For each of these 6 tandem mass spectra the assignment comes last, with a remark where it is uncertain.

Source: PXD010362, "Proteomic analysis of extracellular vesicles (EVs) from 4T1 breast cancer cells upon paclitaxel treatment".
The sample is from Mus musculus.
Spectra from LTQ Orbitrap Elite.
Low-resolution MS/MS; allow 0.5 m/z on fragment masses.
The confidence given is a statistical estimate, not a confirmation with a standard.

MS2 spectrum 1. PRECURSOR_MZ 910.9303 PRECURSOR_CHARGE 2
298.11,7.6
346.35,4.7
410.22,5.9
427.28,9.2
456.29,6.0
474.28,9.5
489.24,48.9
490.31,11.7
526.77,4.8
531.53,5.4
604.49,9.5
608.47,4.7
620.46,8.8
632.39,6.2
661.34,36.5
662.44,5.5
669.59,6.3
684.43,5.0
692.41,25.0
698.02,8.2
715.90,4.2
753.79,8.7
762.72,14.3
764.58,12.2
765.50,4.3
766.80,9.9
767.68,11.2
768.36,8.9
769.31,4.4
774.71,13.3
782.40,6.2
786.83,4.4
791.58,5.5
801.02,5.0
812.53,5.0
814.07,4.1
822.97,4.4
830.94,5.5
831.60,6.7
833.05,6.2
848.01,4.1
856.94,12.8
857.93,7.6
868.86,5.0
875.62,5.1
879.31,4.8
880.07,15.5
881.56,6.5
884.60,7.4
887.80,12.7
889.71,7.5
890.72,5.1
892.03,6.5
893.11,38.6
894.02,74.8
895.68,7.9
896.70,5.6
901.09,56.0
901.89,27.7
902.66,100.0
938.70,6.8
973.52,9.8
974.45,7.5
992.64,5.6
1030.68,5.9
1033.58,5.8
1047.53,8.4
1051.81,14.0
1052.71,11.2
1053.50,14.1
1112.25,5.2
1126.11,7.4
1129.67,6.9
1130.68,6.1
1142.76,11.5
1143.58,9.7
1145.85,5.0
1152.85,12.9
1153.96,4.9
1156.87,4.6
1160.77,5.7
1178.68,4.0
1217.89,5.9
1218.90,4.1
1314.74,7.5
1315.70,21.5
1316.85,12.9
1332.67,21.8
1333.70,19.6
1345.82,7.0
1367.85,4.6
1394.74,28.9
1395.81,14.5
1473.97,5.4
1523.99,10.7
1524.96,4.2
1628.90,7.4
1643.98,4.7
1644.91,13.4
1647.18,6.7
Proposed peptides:
1. C(cam)HEGGQSYKIGDKWR (0.99)
Source protein: Fibronectin (Fn1, P11276)
Precursor neutral mass: 1819.846 Da
Annotated peaks: {"b2+": 298.11, "b3+": 427.28, "a4+": 456.29, "y3+": 489.24, "y3+ 13C": 490.31, "y4+": 604.49, "y5+": 661.34, "y5+ 13C": 662.44, "y12++": 698.02, "y13++": 762.72, "y6+": 774.71, "y7-H2O+": 884.60, "y7+": 902.66, "b9+": 1047.53, "b10-H2O+": 1142.76, "y9+": 1152.85, "y9+ 13C": 1153.96, "b10+": 1160.77, "b12-H2O+": 1314.74, "b12-NH3+": 1315.70, "b12-NH3+ 13C": 1316.85, "b12+": 1332.67, "b12+ 13C": 1333.70, "y12+": 1394.74, "y12+ 13C": 1395.81, "y13+": 1523.99, "y13+ 13C": 1524.96, "b14-H2O+": 1628.90, "y14-NH3+": 1643.98}

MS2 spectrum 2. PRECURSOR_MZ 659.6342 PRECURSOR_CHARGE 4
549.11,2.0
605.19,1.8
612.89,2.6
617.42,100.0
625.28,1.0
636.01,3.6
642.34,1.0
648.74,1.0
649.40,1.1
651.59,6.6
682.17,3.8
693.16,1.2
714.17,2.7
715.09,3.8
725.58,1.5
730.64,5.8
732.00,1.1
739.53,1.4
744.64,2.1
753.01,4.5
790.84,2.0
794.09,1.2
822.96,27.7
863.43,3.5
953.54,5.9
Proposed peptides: no reliable match
Precursor neutral mass: 2634.508 Da

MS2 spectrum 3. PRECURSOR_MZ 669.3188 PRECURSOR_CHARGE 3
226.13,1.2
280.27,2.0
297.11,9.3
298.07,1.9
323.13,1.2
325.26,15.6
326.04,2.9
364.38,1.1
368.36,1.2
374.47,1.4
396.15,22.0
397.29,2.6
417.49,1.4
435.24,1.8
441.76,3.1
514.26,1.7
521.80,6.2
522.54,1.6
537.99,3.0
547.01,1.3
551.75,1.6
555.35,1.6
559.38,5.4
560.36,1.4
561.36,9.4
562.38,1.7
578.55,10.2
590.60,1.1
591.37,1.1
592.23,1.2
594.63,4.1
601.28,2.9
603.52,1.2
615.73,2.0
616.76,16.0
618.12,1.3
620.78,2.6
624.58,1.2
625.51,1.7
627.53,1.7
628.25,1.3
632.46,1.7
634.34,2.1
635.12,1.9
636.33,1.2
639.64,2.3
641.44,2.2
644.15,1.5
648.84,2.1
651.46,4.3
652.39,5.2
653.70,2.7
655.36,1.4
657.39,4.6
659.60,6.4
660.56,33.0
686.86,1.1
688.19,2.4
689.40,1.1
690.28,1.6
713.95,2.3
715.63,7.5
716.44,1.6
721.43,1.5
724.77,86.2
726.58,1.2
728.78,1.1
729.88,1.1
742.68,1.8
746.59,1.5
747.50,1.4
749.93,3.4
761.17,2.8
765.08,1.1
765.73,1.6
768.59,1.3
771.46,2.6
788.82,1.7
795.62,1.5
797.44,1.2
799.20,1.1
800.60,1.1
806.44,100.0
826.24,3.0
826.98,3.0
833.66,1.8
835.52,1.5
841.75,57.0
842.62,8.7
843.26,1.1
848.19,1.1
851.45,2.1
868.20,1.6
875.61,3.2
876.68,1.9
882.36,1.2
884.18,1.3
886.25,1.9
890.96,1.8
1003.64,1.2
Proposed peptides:
1. (-nh3)-QNVAYEYLC(cam)HLEEAKR (0.99)
Source protein: Ras GTPase-activating-like protein IQGAP1 (Iqgap1, Q9JKF1)
Precursor neutral mass: 2004.935 Da
Annotated peaks: {"a3+": 297.11, "b3+": 325.26, "b4+": 396.15, "b4+ 13C": 397.29, "y8++": 521.80, "b5+": 559.38, "b5+ 13C": 560.36, "y13+++": 561.36, "y9++": 578.55, "y11++": 724.77, "y13++": 841.75, "b7+": 851.45}

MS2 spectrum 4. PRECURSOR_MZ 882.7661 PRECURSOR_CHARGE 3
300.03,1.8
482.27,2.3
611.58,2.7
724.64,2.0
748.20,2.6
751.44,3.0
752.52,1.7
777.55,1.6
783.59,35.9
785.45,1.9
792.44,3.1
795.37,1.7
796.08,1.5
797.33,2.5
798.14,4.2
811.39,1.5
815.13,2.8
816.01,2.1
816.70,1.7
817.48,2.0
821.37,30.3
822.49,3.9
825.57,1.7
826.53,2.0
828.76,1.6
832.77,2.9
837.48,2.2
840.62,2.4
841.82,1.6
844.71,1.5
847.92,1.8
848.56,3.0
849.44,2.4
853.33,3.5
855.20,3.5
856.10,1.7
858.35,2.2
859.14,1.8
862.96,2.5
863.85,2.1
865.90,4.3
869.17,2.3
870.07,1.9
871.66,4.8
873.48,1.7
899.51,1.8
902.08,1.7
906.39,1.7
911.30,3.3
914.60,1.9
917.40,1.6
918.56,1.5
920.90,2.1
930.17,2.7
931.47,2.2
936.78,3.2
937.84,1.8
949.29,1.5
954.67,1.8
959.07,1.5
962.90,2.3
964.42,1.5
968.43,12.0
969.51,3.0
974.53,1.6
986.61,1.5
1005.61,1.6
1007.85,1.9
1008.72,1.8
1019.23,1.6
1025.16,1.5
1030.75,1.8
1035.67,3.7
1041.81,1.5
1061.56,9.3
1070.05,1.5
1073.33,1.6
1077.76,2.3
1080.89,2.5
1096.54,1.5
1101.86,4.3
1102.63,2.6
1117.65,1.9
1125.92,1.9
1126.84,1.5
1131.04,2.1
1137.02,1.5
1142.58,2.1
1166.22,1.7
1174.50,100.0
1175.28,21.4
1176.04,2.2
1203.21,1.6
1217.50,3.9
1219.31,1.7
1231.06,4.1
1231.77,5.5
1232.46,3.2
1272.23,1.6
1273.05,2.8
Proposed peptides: unknown
Precursor neutral mass: 2645.276 Da

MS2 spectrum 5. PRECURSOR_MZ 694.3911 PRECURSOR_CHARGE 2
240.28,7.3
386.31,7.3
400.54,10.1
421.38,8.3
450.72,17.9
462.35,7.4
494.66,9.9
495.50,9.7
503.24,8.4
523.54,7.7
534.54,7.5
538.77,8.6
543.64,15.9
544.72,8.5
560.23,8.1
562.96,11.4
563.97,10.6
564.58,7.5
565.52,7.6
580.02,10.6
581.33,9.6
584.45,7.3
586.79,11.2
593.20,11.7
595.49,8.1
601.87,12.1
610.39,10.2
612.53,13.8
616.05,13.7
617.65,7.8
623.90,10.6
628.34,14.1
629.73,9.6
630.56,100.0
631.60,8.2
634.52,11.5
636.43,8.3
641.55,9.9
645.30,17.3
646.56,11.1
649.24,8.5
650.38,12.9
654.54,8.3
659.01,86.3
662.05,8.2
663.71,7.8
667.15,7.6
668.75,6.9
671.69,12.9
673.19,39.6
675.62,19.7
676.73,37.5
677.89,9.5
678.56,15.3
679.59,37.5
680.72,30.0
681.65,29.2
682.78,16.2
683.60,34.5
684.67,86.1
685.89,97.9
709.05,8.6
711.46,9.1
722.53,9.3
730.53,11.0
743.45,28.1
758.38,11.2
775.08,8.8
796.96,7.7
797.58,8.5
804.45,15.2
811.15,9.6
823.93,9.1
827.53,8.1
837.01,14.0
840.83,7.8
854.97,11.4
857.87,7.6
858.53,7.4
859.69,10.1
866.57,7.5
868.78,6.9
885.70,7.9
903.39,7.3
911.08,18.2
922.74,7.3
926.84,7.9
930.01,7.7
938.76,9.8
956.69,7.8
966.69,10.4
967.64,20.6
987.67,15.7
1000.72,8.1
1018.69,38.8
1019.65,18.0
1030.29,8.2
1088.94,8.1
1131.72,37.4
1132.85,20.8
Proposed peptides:
1. KKIC(cam)DIAAELAR (0.99)
Source protein: Importin-5 (Ipo5, Q8BKC5)
Precursor neutral mass: 1386.768 Da
Annotated peaks: {"b2-NH3+": 240.28, "a5+": 617.65, "b5-NH3+": 628.34, "y6+": 630.56, "y6+ 13C": 631.60, "b5+": 645.30, "y7+": 743.45, "y8+": 858.53, "y9+": 1018.69, "y9+ 13C": 1019.65, "y10+": 1131.72, "y10+ 13C": 1132.85}

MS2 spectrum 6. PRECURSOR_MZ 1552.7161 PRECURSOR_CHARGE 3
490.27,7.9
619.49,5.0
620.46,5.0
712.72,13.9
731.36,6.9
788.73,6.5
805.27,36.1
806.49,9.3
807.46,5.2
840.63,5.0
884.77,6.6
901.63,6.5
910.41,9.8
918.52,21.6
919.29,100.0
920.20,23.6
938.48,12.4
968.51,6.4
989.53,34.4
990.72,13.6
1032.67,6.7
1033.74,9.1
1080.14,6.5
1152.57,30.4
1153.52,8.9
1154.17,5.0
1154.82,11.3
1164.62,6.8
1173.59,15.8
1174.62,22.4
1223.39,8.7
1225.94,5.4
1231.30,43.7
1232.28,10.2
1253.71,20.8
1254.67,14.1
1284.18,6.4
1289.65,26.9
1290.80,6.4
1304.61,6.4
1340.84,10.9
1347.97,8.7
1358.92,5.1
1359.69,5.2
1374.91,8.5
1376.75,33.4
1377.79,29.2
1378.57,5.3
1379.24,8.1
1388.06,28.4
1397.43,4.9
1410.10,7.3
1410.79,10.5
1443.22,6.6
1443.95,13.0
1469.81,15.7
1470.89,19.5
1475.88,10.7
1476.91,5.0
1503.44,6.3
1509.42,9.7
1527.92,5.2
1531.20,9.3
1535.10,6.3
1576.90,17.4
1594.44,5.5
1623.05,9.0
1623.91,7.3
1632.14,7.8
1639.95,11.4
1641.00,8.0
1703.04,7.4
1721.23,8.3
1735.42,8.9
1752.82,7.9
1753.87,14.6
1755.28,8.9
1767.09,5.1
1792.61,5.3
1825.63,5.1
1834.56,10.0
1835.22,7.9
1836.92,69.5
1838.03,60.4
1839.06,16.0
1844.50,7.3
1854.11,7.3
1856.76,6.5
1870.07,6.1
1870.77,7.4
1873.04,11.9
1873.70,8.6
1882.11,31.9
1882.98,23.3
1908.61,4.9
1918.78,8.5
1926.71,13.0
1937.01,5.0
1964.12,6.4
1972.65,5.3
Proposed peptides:
1. VREEVVTVGNAVSEGLN(deam)QPTDDSC(cam)FDPYTVSHYAIGEEWER (0.45)
2. VREEVVTVGNAVSEGLNQ(deam)PTDDSC(cam)FDPYTVSHYAIGEEWER (0.30)
3. VREEVVTVGNAVSEGLNQPTDDSC(cam)FDPYTVSHYAIGEEWER via the M+1 peak (0.10)
A deamidated peptide is hard to tell from a heavier isotope of the unmodified one.
Source protein: Fibronectin (Fn1, P11276)
Precursor neutral mass: 4655.126 Da
Annotated peaks, taking the likeliest candidate: {"y3+": 490.27, "y4+": 619.49, "y5-NH3+": 731.36, "y6+": 805.27, "y7+": 918.52, "y15++": 919.29, "y8+": 989.53, "y9+": 1152.57, "y9+ 13C": 1153.52, "b11+": 1154.82, "y19++": 1173.59, "b33+++": 1223.39, "y20++": 1231.30, "b12+": 1253.71, "b12+ 13C": 1254.67, "y10+": 1289.65, "y10+ 13C": 1290.80, "b13+": 1340.84, "y11-NH3+": 1359.69, "y11+": 1376.75, "y11+ 13C": 1377.79, "y23++": 1388.06, "b26++": 1410.79, "b14+": 1469.81, "y12+": 1475.88, "y12+ 13C": 1476.91, "y25++": 1509.42, "y13+": 1576.90, "y27++": 1594.44, "b16+": 1639.95, "b32++": 1752.82, "b33++": 1834.56, "y15+": 1836.92, "y15+ 13C": 1838.03, "y32++": 1844.50, "b34++": 1870.07, "y33++": 1873.04, "b35++": 1926.71}